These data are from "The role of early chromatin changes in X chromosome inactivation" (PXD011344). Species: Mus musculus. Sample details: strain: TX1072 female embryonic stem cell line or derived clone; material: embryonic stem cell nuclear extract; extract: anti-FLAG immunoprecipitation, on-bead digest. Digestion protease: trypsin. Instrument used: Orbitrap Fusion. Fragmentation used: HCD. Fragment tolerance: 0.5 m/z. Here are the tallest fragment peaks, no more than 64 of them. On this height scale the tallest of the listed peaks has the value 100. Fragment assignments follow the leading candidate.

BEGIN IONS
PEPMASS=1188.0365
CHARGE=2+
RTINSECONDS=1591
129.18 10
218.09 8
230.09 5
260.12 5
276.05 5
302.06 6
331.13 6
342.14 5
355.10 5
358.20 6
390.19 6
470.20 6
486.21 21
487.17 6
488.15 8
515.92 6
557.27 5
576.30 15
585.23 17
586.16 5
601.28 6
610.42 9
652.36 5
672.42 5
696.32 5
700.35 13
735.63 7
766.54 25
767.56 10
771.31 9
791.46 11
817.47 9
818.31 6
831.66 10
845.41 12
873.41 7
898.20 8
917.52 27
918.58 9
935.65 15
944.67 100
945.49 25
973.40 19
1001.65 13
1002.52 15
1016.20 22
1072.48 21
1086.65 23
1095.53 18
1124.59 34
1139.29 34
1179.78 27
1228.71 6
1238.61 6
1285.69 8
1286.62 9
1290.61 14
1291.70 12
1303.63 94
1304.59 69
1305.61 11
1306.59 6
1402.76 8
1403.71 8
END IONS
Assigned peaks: 218.09 y2, 390.19 y4, 576.30 y6, 791.46 y8, 1303.63 y13, 652.36 y13++, 1402.76 y14, 831.66 y16++, 944.67 y18++, 488.15 b5, 585.23 b6, 973.40 b9, 1072.48 b10, 129.18 y1-H2O, 1285.69 y13-H2O, 1286.62 y13-NH3, 935.65 y18-H2O++, 355.10 b4-H2O, 470.20 b5-H2O, 696.32 b7-H2O, 557.27 a6, 845.41 b8 or y9-NH3, 586.16 b6 iso1, 1304.59 y13 iso1, 1403.71 y14 iso1
Plausible peptides:
1. ADSVDPEMQVPENTASKGEGDAK (99%)
Mods: none; Chemical formula: C96H155N27O41S; Calculated monoisotopic mass: 2374.0594 Da; Explained intensity: 49%; Bonds covered: 9 of 22; Protein match: Nuclear receptor corepressor 1 (Ncor1, Q60974); Measured neutral mass: 2374.058 Da